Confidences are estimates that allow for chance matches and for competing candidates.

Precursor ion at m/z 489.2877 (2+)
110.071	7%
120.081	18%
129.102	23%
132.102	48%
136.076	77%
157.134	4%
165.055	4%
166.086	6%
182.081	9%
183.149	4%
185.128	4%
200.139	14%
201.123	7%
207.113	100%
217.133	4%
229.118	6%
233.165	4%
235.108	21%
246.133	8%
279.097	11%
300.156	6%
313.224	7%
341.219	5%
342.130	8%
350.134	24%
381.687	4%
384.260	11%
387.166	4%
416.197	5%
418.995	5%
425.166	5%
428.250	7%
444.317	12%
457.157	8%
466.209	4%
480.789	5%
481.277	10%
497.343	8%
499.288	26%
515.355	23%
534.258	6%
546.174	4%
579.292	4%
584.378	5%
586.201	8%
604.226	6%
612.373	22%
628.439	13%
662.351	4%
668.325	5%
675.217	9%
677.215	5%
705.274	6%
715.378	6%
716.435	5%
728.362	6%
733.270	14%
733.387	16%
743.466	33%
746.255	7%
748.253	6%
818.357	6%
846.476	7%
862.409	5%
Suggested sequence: AYDLAKALL
Confidence in the match: 0.99
Formula: C46H76N10O13
Precursor mass error: +1.5 ppm
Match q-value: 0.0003
Species: Homo sapiens
Observed mass: 976.561 Da
Fragment ions:
a2	207.113
Y immonium	136.076
y1	132.102
y7	743.466
b3	350.134
y5	515.355
b2	235.108
b7	733.387
internal AK	200.139
y6	628.439
y4	444.317
internal YD	279.097
internal LAKA	384.260
internal DL-CO	201.123
internal DLAK	428.250
internal LAK	313.224
b8	846.476
b5	534.258
internal DL	229.118
b7-H2O	715.378
internal DLA	300.156
b6	662.351
internal LA	185.128
internal LA-CO	157.134

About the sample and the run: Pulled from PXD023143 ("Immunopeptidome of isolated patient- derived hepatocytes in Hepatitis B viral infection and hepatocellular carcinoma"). The origin of the sample is Homo sapiens. The study maps HLA class I peptides presented by primary hepatocytes isolated from liver tissue of patients with HBV infection and/or hepatocellular carcinoma, to find HBV-derived and tumour-associated antigen peptides for immunotherapy. Hepatocytes from tumour-free and tumour tissues were isolated without perfusion, HLA-I complexes were immunoprecipitated, and the eluted peptides were identified by LC-MS/MS. Sample details: extract: HLA-I bound peptides (immunoprecipitation). Protease treatment was omitted before the peptides were measured. Precursors were fragmented using HCD; instrument: Orbitrap Fusion Lumos.